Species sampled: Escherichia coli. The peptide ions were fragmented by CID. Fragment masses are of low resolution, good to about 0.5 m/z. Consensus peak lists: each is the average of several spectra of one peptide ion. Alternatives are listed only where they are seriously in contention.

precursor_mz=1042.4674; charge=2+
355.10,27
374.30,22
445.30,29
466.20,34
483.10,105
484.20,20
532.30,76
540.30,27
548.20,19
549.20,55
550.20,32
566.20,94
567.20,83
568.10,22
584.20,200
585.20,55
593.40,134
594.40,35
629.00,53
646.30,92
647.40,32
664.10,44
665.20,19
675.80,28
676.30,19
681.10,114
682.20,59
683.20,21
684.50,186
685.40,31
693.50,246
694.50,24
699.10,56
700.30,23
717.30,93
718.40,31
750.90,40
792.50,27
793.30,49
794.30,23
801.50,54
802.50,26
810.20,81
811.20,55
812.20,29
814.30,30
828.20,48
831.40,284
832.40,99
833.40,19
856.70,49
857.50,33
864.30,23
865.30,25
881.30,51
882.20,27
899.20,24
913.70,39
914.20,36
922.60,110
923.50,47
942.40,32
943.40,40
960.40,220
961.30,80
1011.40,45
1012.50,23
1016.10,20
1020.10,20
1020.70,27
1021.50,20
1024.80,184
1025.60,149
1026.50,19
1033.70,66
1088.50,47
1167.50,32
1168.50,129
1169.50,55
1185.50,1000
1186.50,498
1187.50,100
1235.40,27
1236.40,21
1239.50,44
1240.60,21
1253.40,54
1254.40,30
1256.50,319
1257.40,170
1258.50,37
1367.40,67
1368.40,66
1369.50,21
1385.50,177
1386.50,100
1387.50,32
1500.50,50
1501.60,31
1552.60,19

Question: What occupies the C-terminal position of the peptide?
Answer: It is arginine (R).

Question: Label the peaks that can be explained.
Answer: 355.10 = b3+, 374.30 = y3+, 445.30 = y4+, 466.20 = b4-NH3+, 483.10 = b4+, 484.20 = b4+ isotope, 532.30 = y5+, 566.20 = b5-H2O+, 584.20 = b5+, 585.20 = b5+ isotope, 593.40 = y11++, 646.30 = y6+, 647.40 = y6+ isotope, 681.10 = b6-H2O+, 684.50 = y13-H2O++ or b12++, 693.50 = y13++, 717.30 = y7+, 718.40 = y7+ isotope, 810.20 = b7-H2O+, 814.30 = y8-NH3+, 828.20 = b7+, 831.40 = y8+, 832.40 = y8+ isotope, 881.30 = b8-H2O+, 899.20 = b8+, 922.60 = y17++, 942.40 = y9-H2O+, 943.40 = y9-NH3+, 960.40 = y9+, 961.30 = y9+ isotope, 1088.50 = y10+, 1167.50 = y11-H2O+, 1168.50 = y11-NH3+, 1169.50 = y11-NH3+ isotope, 1185.50 = y11+, 1186.50 = y11+ isotope, 1235.40 = b11-H2O+, 1253.40 = b11+, 1254.40 = b11+ isotope, 1256.50 = y12+, 1257.40 = y12+ isotope, 1385.50 = y13+, 1386.50 = y13+ isotope, 1552.60 = b14+

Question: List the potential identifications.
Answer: Q[Gln->pyro-Glu]ENQTDEAPKENANSAQAR (confident)

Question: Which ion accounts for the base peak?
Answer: The peak at m/z 1185.50 belongs to y11+, i.e. the last 11 residues (PKENANSAQAR), charge 1+.

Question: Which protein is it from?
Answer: Probable ATP-binding protein YheS (yheS, P63389), residues 525 to 543.

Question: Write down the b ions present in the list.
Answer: b3, b4, b5, b7, b8, b11 and b14.